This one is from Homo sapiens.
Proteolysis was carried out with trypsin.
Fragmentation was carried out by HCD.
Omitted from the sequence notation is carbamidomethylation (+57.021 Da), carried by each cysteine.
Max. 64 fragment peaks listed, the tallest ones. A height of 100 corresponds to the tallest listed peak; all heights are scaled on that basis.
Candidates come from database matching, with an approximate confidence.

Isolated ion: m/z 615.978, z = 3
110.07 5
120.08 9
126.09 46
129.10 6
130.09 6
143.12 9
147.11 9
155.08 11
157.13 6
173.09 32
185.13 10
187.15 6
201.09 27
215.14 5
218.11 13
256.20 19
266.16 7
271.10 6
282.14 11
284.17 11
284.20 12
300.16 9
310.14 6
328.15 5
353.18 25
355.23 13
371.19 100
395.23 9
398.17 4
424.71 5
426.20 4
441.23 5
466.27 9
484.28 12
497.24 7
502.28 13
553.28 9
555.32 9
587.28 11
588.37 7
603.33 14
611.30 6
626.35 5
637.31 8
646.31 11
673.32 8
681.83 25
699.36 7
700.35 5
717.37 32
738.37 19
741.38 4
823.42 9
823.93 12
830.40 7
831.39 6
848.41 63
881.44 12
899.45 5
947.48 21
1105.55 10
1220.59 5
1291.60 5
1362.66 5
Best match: (+42.01)-AEKLAADGTVMNTFAHK
Estimated confidence: good
Other contenders: none in contention
Modified residues: acetylation on the N-terminus; Protein: Heat shock protein beta-7 (HSPB7, Q9UBY9); Protein's organism: Homo sapiens; Observed mass: 1844.912 Da
Peak annotations:
110.07 5 imm(H)
120.08 9 imm(F)
126.09 46 ?
129.10 6 y(1)-H2O
130.09 6 y(1)-NH3
143.12 9 ?
147.11 9 y(1)
155.08 11 ?
157.13 6 LA-CO internal
173.09 32 ?
185.13 10 LA internal
187.15 6 ?
201.09 27 ?
215.14 5 ?
218.11 13 ?
256.20 19 ?
266.16 7 y(2)-H2O
271.10 6 ?
282.14 11 ?
284.17 11 y(2)
284.20 12 ?
300.16 9 ?
310.14 6 ?
328.15 5 ?
353.18 25 b(3)-H2O
355.23 13 ?
371.19 100 b(3)
395.23 9 ?
398.17 4 ?
424.71 5 y(7)²⁺
426.20 4 ?
441.23 5 b(9)-H2O²⁺
466.27 9 b(4)-H2O
484.28 12 b(4)
497.24 7 ?
502.28 13 y(4)
553.28 9 y(10)²⁺
555.32 9 b(5)
587.28 11 ?
588.37 7 ?
603.33 14 y(5)
611.30 6 ?
626.35 5 b(6)
637.31 8 y(12)-H2O²⁺
646.31 11 y(12)²⁺
673.32 8 y(13)-NH3²⁺
681.83 25 y(13)²⁺
699.36 7 y(6)-H2O
700.35 5 y(6)-NH3
717.37 32 y(6)
738.37 19 y(14)²⁺
741.38 4 b(7)
823.42 9 ?
823.93 12 ?
830.40 7 y(7)-H2O
831.39 6 y(7)-NH3
848.41 63 y(7)
881.44 12 b(9)-H2O
899.45 5 b(9)
947.48 21 y(8)
1105.55 10 y(10)
1220.59 5 y(11)
1291.60 5 y(12)
1362.66 5 y(13)